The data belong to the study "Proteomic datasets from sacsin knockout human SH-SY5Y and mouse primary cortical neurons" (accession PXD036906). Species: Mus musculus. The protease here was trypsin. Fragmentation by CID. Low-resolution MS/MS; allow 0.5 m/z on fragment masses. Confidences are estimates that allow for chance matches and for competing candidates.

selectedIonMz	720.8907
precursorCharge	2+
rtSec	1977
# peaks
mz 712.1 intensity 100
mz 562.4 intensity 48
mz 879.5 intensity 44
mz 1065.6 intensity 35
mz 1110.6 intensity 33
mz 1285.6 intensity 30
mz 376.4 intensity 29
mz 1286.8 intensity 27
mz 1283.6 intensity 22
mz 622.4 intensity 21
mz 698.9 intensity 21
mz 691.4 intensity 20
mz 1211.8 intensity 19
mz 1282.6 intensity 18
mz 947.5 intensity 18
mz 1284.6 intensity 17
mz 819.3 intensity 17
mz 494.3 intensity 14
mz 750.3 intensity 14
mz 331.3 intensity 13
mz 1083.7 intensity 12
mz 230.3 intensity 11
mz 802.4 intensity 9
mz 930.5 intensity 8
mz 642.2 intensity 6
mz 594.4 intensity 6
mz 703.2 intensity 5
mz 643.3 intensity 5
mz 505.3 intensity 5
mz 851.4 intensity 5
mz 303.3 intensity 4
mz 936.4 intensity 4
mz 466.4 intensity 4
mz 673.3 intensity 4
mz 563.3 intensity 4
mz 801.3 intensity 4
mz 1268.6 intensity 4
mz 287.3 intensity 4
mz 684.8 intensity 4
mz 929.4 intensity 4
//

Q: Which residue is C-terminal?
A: Lysine, K.

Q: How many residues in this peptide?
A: Peptide length = 8 residues.

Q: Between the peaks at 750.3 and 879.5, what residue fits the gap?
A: Gap 129.2: glutamate (E), residue mass 129.0.

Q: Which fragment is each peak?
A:
376.4,y1 +K[TMT6plex]
505.3,y2 +E
562.4,y3 +G
691.4,y4 +E
819.3,y5 +Q
947.5,y6 +Q
1110.6,y7 +Y
331.3,b1 +[TMT6plex]-T
494.3,b2 +Y
622.4,b3 +Q
750.3,b4 +Q
879.5,b5 +E
936.4,b6 +G
1065.6,b7 +E
673.3,y4-H2O
802.4,y5-NH3
929.4,y6-H2O
930.5,y6-NH3
303.3,a1
466.4,a2
594.4,a3
712.1,p-H2O²⁺
563.3,y3 M+1

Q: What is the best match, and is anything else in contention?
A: [TMT6plex]-TYQQEGEK[TMT6plex] - 99%

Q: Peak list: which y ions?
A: y1, y2, y3, y4, y5, y6 and y7.

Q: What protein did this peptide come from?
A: Paraneoplastic antigen Ma2 homolog (Pnma2, Q8BHK0), residues 257 to 264.